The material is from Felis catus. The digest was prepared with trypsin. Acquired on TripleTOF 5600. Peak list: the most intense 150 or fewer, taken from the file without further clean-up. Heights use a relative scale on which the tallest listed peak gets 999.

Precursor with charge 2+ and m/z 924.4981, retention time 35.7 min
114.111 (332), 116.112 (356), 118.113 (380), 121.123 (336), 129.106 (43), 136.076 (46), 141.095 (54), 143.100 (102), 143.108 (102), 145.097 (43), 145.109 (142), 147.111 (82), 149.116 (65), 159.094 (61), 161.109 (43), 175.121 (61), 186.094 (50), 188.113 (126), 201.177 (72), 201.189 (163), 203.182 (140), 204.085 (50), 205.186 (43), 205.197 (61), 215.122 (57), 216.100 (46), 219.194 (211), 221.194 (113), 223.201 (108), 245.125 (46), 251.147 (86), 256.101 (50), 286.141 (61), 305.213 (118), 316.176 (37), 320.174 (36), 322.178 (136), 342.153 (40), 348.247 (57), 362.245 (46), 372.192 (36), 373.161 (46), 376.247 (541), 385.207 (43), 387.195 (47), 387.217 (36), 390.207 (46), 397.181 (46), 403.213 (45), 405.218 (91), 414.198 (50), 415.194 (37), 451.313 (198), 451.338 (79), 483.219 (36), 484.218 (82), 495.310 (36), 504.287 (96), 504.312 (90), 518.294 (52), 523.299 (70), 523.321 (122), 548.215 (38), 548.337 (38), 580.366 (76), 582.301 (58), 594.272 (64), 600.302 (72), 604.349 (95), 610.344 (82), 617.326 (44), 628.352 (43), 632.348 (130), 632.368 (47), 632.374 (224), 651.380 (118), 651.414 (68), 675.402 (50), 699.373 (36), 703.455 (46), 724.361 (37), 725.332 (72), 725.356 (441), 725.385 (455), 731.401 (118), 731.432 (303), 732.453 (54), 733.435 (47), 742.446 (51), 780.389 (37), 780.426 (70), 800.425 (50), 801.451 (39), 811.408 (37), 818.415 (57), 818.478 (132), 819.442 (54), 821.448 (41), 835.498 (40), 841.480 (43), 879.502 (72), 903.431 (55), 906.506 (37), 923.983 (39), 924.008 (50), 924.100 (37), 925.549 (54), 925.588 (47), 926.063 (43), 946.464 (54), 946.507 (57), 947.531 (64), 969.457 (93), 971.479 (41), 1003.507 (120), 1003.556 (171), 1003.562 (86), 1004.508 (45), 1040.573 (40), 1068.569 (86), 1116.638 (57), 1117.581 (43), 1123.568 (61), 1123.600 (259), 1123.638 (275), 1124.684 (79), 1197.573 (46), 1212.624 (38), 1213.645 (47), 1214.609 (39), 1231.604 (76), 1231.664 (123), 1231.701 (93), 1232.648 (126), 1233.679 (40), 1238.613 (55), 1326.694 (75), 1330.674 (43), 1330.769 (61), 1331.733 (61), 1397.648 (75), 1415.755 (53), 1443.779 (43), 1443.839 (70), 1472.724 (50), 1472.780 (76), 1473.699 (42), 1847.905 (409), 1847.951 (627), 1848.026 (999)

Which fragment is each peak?
y1 451.313 | y2 580.366 | y4 780.426 | y5 879.502 | y7 1123.638 | y10 1472.780 | b1 376.247 | b2 523.321 | b3 610.344 | b4 725.385 | b7 1068.569 | a7 1040.573 | cleaved tag 305.213 | reporter ion 114.111 | reporter ion 116.112 | reporter ion 118.113

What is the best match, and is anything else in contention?
(+304.21)-AFSDPFVEAEK(+304.21), near certain